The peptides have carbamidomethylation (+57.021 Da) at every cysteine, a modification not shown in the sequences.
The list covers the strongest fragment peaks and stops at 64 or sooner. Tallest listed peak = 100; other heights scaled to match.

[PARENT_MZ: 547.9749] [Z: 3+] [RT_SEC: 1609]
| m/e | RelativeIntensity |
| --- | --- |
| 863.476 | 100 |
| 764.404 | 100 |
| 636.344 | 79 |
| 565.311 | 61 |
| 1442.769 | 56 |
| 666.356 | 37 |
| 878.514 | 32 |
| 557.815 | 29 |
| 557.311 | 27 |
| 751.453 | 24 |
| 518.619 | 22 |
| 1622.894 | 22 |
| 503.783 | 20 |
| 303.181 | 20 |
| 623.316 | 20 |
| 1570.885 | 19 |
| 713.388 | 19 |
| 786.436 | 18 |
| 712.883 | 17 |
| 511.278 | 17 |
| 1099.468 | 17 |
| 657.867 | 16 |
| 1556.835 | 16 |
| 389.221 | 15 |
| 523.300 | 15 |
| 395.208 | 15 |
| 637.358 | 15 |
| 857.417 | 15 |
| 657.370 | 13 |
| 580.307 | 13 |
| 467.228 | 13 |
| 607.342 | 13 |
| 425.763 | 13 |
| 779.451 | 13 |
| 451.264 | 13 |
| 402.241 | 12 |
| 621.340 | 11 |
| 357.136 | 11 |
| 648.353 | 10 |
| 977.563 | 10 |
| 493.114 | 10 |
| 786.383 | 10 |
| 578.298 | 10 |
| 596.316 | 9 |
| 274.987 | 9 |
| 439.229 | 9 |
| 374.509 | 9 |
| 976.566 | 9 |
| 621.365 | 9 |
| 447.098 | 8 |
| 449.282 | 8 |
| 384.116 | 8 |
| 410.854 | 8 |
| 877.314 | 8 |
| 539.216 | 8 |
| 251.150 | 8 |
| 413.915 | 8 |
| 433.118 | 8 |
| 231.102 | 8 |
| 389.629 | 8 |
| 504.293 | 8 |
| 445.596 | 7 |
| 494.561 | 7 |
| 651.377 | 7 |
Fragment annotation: 303.18 [y3 +AGR] | 402.24 [y4 +V] | 565.31 [y5 +Y] | 636.34 [y6 +A] | 764.40 [y7 +Q] | 863.48 [y8 +V] | 976.57 [y9 +I] | 557.31 [y10^2 +H] | 657.37 [y12^2 +TV] | 1442.77 [y13 +E] | 1570.89 [y14 +K] | 666.36 [b6] | 779.45 [b7 +I] | 878.51 [b8 +V] | 503.78 [b9^2 +Q] | 712.88 [y13-H2O^2] | 713.39 [y13-NH3^2] | 511.28 [b5-H2O] | 648.35 [b6-H2O] | 251.15 [internal HI] | 451.26 [internal TVHI] | 467.23 [internal ETVH] | 557.82 [y10^2 iso1] | 657.87 [y12^2 iso1] | 977.56 [y9 iso1]
Rank 1: AKETVHIVQAYVAGR
Conf.: almost certain, 99%
Alternatives: -
Modified residues: none; Elemental formula: C73H120N22O21; Error: +1.8 ppm; Explained intensity: 62%; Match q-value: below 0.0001; Organism: Caulobacter vibrioides; Neutral mass: 1640.903 Da; Residues whose order the peaks leave open: T4-V5, A13-R15

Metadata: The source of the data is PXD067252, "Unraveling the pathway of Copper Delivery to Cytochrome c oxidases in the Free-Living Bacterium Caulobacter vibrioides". organism=Caulobacter vibrioides NA1000. The sample: strain: NA1000; material: whole cells. Protease for the digest: trypsin. Tandem mass spectra were obtained on timsTOF Pro.